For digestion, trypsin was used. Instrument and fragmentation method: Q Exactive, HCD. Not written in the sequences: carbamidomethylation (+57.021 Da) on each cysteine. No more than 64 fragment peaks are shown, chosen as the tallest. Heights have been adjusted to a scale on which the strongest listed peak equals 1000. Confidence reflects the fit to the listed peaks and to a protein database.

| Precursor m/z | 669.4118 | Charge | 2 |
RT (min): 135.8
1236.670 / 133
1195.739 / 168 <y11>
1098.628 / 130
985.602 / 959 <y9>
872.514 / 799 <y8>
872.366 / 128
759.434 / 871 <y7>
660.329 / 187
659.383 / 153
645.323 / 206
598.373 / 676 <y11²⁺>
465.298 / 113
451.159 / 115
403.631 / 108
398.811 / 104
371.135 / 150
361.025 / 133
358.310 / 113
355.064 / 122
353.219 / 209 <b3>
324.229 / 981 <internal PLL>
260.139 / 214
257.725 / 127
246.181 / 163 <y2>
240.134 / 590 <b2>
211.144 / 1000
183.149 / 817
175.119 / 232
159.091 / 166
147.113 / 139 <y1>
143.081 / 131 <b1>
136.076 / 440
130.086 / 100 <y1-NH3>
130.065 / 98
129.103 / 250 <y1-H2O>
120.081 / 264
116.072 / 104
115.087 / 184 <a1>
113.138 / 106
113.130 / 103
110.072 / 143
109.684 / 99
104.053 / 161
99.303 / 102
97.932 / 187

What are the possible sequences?
  [+43.0058]-VPLLLSQQGLVK (prob. 85%)

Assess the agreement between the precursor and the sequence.
Since the calculated m/z is 669.4112, the error works out to +0.9 ppm.

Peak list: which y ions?
y1, y2, y7, y8, y9 and y11.